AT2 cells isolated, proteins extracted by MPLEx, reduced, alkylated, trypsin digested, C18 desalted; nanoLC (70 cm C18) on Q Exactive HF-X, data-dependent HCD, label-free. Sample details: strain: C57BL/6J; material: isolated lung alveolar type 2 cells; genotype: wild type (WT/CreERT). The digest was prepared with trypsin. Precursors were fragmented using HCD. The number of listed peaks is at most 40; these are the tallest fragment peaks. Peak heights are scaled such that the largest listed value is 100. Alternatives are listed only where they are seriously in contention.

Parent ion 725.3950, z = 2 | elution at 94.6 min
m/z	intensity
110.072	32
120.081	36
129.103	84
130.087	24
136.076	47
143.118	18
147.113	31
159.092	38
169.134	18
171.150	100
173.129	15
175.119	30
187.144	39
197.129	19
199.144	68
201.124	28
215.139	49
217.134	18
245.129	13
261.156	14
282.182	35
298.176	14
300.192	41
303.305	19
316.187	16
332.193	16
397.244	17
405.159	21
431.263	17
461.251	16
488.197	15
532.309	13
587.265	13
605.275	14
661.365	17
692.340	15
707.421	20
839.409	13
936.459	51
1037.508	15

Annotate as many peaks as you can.
y1 +K at 147.113, y2 +N at 261.156, y3 +A at 332.193, y4 +V at 431.263, y5 +T at 532.309, y6 +C[Carbamidomethyl] at 692.340, y7 +F at 839.409, y8 +P at 936.459, y9 +T at 1037.508, b2 +VV at 199.144, b3 +T at 300.192, y1-H2O at 129.103, y1-NH3 at 130.087, b3-H2O at 282.182, a2 at 171.150, int VT-CO at 173.129, int TL-CO at 187.144, int TL-H2O at 197.129, int VT at 201.124, int TL at 215.139, int PF-CO at 217.134, int PF at 245.129, int TLT-H2O at 298.176, int TLT at 316.187, int PFC[Carbamidomethyl] at 405.159, int PFC[Carbamidomethyl]TV at 605.275, immonium F at 120.081

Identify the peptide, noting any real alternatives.
VVTLTPFC[Carbamidomethyl]TVANK (near certain)

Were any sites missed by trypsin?
None.

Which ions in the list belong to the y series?
y1, y2, y3, y4, y5, y6, y7, y8 and y9.

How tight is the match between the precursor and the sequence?
The error is +3.9 ppm relative to the theoretical m/z of 725.3921.